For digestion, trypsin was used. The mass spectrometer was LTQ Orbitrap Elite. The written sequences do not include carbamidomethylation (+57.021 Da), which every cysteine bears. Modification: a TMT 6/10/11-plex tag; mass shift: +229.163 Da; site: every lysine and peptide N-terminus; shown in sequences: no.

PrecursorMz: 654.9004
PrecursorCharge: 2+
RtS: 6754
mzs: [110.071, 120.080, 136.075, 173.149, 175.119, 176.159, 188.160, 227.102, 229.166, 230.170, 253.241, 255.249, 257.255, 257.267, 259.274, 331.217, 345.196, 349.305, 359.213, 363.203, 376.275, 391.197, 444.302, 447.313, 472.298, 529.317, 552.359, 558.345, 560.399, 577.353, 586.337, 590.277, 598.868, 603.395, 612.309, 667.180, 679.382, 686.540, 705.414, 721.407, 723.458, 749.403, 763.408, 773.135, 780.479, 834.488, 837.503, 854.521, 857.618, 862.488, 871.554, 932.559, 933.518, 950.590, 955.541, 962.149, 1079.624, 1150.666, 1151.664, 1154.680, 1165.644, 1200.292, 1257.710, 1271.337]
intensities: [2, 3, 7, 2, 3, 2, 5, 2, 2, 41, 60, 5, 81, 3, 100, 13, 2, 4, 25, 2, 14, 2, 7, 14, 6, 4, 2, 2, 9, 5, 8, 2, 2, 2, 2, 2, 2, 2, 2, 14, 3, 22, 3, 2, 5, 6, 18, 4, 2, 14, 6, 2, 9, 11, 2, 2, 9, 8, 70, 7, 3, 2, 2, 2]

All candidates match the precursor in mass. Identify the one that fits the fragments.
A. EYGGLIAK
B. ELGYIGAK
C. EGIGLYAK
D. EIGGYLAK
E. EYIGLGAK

The answer is D, EIGGYLAK. Matches among the b and y ions: 8 for A, 10 for B, 10 for C, 14 for D and 6 for E.

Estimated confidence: 0.99
Peak identities: 376.275: y(1) +K, 447.313: y(2) +A, 560.399: y(3) +L, 723.458: y(4) +Y, 780.479: y(5) +G, 837.503: y(6) +G, 950.590: y(7) +I, 359.213: b(1) +E, 472.298: b(2) +I, 529.317: b(3) +G, 586.337: b(4) +G, 749.403: b(5) +Y, 862.488: b(6) +L, 933.518: b(7) +A, 331.217: a(1), 444.302: a(2), 558.345: a(4), 721.407: a(5), 834.488: a(6), 391.197: internal IGGY, 136.075: Y immonium, 230.170: whole tag